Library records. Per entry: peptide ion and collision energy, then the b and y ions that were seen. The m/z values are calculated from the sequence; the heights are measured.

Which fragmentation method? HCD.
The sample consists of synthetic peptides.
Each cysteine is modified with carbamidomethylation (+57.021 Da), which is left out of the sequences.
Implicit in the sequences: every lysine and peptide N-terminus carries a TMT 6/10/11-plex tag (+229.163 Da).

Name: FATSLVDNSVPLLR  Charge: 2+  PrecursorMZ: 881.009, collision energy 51
175.119 999 y1
288.203 140 y2
377.239 879 b1
401.287 30 y3
448.276 569 b2
498.340 320 y4
549.323 450 b3
597.408 50 y5
636.355 759 b4
684.440 40 y6
749.440 310 b5
798.483 160 y7
848.508 70 b6
913.510 10 y8
963.535 130 b7
1077.578 30 b8

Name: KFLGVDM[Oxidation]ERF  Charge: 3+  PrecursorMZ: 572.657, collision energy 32
166.086 50 y1
294.218 120 b1²⁺
322.187 110 y2
367.752 120 b2²⁺
424.294 210 b3²⁺
451.230 30 y3
452.805 110 b4²⁺
559.852 999 b6²⁺
587.428 30 b1
598.265 120 y4
633.370 120 b7²⁺
697.891 140 b8²⁺
713.292 20 y5
869.382 100 y7
982.466 40 y8
1129.535 30 y9

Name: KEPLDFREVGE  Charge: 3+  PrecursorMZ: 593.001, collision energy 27
148.060 60 y1
205.082 50 y2
294.218 60 b1²⁺
358.739 470 b2²⁺
407.265 10 b3²⁺
463.807 50 b4²⁺
521.321 999 b5²⁺
531.267 10 y9²⁺
589.294 20 y5
594.855 20 b6²⁺
736.362 310 y6
851.389 20 y7
1061.526 100 y9

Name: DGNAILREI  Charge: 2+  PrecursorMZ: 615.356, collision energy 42
132.102 40 y1
261.145 20 y2
345.197 280 b1
402.219 40 b2
417.246 110 y3
485.288 190 b7²⁺
516.262 360 b3
530.330 80 y4
549.809 50 b8²⁺
587.299 999 b4
643.414 50 y5
700.383 519 b5
714.451 50 y6
813.467 120 b6
828.494 30 y7
885.515 430 y8

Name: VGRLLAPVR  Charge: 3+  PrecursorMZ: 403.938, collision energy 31
175.119 789 y1
186.124 105 y3²⁺
271.684 473 b3²⁺
328.226 53 b4²⁺
329.239 105 b1
371.240 473 y3
384.768 158 b5²⁺
386.260 105 b2
420.287 999 b6²⁺
441.288 105 y8²⁺
442.277 526 y4
468.813 473 b7²⁺
518.347 473 b8²⁺
555.361 315 y5
668.445 263 y6
839.566 53 b6

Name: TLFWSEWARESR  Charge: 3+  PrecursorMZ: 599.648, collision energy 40
175.119 430 y1
262.151 939 y2
274.151 30 y4²⁺
309.670 60 y5²⁺
331.218 430 b1
391.194 190 y3
402.709 400 y6²⁺
444.302 849 b2
467.230 40 y7²⁺
510.746 50 y8²⁺
547.295 20 y4
591.370 999 b3
603.786 120 y9²⁺
618.332 50 y5
677.320 140 y10²⁺
703.875 110 b9²⁺
733.862 140 y11²⁺
768.396 80 b10²⁺
777.450 200 b4
804.411 90 y6
811.912 110 b11²⁺
864.482 160 b5
933.454 30 y7
993.524 230 b6
1020.486 90 y8
1179.604 30 b7
1206.565 70 y9
1250.641 30 b8
1353.633 40 y10
1466.718 10 y11

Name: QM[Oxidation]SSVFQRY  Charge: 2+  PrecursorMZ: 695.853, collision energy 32
182.081 154 y1
338.182 154 y2
358.229 999 b1
466.241 154 y3
505.264 154 b2
592.296 154 b3
605.316 538 b8²⁺
613.309 307 y4
679.328 461 b4
712.378 230 y5
778.397 922 b5
799.410 692 y6
886.442 768 y7
925.465 461 b6
1033.477 230 y8
1053.524 154 b7

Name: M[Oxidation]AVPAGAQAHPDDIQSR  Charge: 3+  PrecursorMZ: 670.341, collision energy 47
175.119 390 y1
262.151 140 y2
377.206 210 b1
390.210 120 y3
415.704 40 y7²⁺
448.243 519 b2
484.233 40 y8²⁺
503.294 999 y4
547.311 849 b3
618.321 679 y5
644.364 10 b4
715.401 70 b5
731.855 20 y14²⁺
733.348 190 y6
772.422 210 b6
830.400 969 y7
843.460 110 b7
967.459 110 y8
971.518 30 b8
1038.496 90 y9
1042.555 10 b9
1166.555 10 y10
1294.613 10 y12
1462.703 30 y14

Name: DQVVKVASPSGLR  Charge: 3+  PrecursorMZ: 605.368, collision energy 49
175.119 999 y1
288.203 50 y2
344.193 30 y7²⁺
345.197 999 b1
432.257 30 y4
473.256 819 b2
514.829 330 b5²⁺
529.309 160 y5
564.363 110 b6²⁺
572.324 450 b3
599.882 90 b7²⁺
616.341 70 y6
621.890 10 y10²⁺
643.398 100 b8²⁺
671.393 210 b4
687.378 110 y7
786.447 80 y8
1143.705 10 y9

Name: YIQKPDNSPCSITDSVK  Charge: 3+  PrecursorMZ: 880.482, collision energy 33
376.276 999 y1
393.234 222 b1
496.321 333 b4²⁺
506.318 111 b2
562.376 444 y3
602.361 777 b6²⁺
634.376 111 b3
659.382 222 b7²⁺
677.403 111 y4
702.898 222 b8²⁺
778.451 333 y5
831.440 111 b10²⁺
931.498 111 b12²⁺
1039.535 222 b14²⁺
1124.106 111 y16²⁺
1235.650 222 y9
1436.725 222 y11

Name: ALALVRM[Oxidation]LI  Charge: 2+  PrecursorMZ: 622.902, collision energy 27
245.186 98 y2
301.207 605 b1
392.221 141 y3
414.291 549 b2
427.295 619 b6²⁺
485.328 281 b3
500.812 281 b7²⁺
548.323 127 y4
557.354 999 b8²⁺
598.413 366 b4
647.391 98 y5
697.481 267 b5
760.475 155 y6
831.512 239 y7
853.582 113 b6
944.596 225 y8

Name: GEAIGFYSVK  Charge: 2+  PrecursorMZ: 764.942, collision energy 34
287.192 200 b1
376.276 999 y1
416.234 649 b2
475.344 250 y2
487.271 809 b3
562.376 450 y3
600.355 589 b4
657.377 350 b5
725.440 370 y4
804.445 380 b6
872.508 140 y5
929.529 559 y6
967.509 220 b7
1042.613 160 y7
1054.541 210 b8
1113.651 110 y8
1153.609 90 b9
1242.693 40 y9

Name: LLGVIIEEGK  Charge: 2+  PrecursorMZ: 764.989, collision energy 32
343.254 999 b1
376.276 150 y1
433.297 649 y2
456.338 729 b2
513.360 500 b3
562.340 440 y3
612.428 839 b4
691.382 529 y4
725.512 679 b5
804.466 669 y5
838.596 310 b6
917.551 619 y6
967.639 220 b7
1016.619 130 y7
1073.640 549 y8
1096.682 190 b8
1153.703 40 b9
1186.724 440 y9

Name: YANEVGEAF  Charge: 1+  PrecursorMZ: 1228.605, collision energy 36
166.086 10 y1
237.123 20 y2
393.234 559 b1
464.271 390 b2
578.314 619 b3
707.356 999 b4
806.425 210 b5
863.446 210 b6
992.489 200 b7
1063.526 30 b8